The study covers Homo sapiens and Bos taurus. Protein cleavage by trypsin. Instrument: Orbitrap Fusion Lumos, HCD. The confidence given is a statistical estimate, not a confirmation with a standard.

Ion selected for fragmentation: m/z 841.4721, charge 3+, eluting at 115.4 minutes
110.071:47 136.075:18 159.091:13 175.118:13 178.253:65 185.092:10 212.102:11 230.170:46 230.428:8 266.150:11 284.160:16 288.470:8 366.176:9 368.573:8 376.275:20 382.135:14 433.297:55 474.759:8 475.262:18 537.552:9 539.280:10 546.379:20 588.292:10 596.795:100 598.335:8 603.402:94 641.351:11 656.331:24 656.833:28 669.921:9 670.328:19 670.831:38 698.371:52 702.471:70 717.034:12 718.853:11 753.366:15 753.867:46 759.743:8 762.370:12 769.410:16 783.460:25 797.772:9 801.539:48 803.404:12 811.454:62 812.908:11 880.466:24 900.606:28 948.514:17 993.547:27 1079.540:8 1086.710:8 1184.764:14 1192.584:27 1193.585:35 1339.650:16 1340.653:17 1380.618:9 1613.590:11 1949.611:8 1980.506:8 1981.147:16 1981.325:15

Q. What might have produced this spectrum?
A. (+229.16)-TFYGLHEDFPSVVVVGLGK(+229.16)
Estimated confidence: 99%

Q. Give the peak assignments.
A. {"y1": 376.28, "y2": 433.30, "y3": 546.38, "y4": 603.40, "y5": 702.47, "y6": 801.54, "y7": 900.61, "y9": 1086.71, "b3": 641.35, "b4": 698.37, "b5": 811.45, "b6": 948.51, "b6 2+": 474.76, "b7 2+": 539.28, "b8": 1192.58, "b8 2+": 596.80, "b9": 1339.65, "b9 2+": 670.33, "b10 2+": 718.85, "b11 2+": 762.37, "b11-H2O 2+": 753.37, "a5": 783.46, "PS internal": 185.09, "PSV-H2O internal": 266.15, "PSV internal": 284.16, "HED internal": 382.14, "H immonium": 110.07, "Y immonium": 136.08, "whole tag": 230.17, "b8 isotope": 1193.59, "b9 isotope": 1340.65}

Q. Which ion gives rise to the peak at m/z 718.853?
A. m/z 718.853 is b10 2+: the first 10 residues (TFYGLHEDFP), charge 2+.

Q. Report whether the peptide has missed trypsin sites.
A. Count: 0.

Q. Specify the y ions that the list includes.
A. y1, y2, y3, y4, y5, y6, y7 and y9.

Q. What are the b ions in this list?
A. b3, b4, b5, b6, b7, b8, b9, b10 and b11.